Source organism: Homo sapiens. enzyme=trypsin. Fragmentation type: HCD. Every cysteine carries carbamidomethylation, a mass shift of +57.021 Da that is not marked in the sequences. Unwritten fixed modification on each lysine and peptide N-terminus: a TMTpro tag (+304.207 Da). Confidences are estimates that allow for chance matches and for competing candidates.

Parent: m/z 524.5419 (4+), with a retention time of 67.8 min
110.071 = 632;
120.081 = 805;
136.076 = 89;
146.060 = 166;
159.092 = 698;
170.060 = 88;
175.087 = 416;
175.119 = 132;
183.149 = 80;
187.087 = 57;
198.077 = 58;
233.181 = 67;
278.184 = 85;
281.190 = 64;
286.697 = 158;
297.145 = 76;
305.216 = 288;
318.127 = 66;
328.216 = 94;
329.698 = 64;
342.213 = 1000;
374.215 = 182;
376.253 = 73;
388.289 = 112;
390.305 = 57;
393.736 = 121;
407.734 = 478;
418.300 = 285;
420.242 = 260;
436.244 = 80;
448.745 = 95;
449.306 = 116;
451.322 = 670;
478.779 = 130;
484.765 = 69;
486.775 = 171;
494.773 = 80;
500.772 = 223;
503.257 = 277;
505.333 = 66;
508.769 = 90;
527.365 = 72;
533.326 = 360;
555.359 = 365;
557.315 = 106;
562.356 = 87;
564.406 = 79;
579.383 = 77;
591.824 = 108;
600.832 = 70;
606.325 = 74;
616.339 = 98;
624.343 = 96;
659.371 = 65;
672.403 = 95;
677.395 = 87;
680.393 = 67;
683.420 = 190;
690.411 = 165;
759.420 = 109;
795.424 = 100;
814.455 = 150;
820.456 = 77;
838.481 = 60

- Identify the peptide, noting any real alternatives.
  LHQMWLSW[Oxidation]NQK [highly likely]

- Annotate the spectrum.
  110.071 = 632 [Imm-H];
120.081 = 805 [unassigned];
136.076 = 89 [unassigned];
146.060 = 166 [unassigned];
159.092 = 698 [Imm-W];
170.060 = 88 [unassigned];
175.087 = 416 [unassigned];
175.119 = 132 [unassigned];
183.149 = 80 [unassigned];
187.087 = 57 [unassigned];
198.077 = 58 [unassigned];
233.181 = 67 [unassigned];
278.184 = 85 [b(2)^2];
281.190 = 64 [unassigned];
286.697 = 158 [unassigned];
297.145 = 76 [unassigned];
305.216 = 288 [tag ion];
318.127 = 66 [int(MW)];
328.216 = 94 [unassigned];
329.698 = 64 [unassigned];
342.213 = 1000 [b(3)^2];
374.215 = 182 [unassigned];
376.253 = 73 [unassigned];
388.289 = 112 [unassigned];
390.305 = 57 [a(1)];
393.736 = 121 [unassigned];
407.734 = 478 [b(4)^2];
418.300 = 285 [b(1)];
420.242 = 260 [unassigned];
436.244 = 80 [unassigned];
448.745 = 95 [unassigned];
449.306 = 116 [unassigned];
451.322 = 670 [y(1)];
478.779 = 130 [unassigned];
484.765 = 69 [unassigned];
486.775 = 171 [unassigned];
494.773 = 80 [unassigned];
500.772 = 223 [b(5)^2];
503.257 = 277 [unassigned];
505.333 = 66 [unassigned];
508.769 = 90 [unassigned];
527.365 = 72 [a(2)];
533.326 = 360 [unassigned];
555.359 = 365 [b(2)];
557.315 = 106 [b(6)^2];
562.356 = 87 [y(2)-17];
564.406 = 79 [unassigned];
579.383 = 77 [y(2)];
591.824 = 108 [b(7)-18^2];
600.832 = 70 [b(7)^2];
606.325 = 74 [unassigned];
616.339 = 98 [unassigned];
624.343 = 96 [unassigned];
659.371 = 65 [unassigned];
672.403 = 95 [unassigned];
677.395 = 87 [unassigned];
680.393 = 67 [unassigned];
683.420 = 190 [b(3)];
690.411 = 165 [unassigned];
759.420 = 109 [unassigned];
795.424 = 100 [unassigned];
814.455 = 150 [b(4)];
820.456 = 77 [unassigned];
838.481 = 60 [unassigned]